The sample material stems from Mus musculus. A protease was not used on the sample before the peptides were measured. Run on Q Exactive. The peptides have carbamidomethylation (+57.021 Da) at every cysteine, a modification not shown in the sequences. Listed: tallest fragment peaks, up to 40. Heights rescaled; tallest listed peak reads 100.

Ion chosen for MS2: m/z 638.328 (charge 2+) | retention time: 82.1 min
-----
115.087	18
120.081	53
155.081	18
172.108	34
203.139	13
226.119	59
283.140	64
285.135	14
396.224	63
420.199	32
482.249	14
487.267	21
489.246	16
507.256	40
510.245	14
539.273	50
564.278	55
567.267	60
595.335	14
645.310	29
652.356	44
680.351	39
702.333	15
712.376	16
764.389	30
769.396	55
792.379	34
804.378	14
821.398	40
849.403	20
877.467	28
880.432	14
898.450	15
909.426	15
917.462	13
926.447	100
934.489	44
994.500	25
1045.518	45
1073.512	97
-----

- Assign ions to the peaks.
  y_2 = 203.139, y_4 = 487.267, y_6 = 712.376, y_7 = 769.396, b_5 = 507.256, b_6 = 564.278, b_9 = 926.447, b_10 = 1073.512, y_8-NH3 = 880.432, b_5-H2O = 489.246, b_9-NH3 = 909.426, a_9 = 898.450, a_10 = 1045.518, GPQ internal = 283.140, LGPQ internal = 396.224, GPQH internal = 420.199, PQHF internal = 510.245, PQGPQH internal = 645.310, imm F = 120.081

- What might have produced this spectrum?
  (pyro)-QLGPQGPQHFIA
Match probability: 0.99
Also possible: none

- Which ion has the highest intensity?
  Identity of m/z 926.447: b_9 - the first 9 residues (QLGPQGPQH), charge 1+.

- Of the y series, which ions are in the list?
  y2, y4, y6 and y7.

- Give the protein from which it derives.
  Gastrin (Gast, P48757), residues 59 to 70.

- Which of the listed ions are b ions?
  b5, b6, b9 and b10.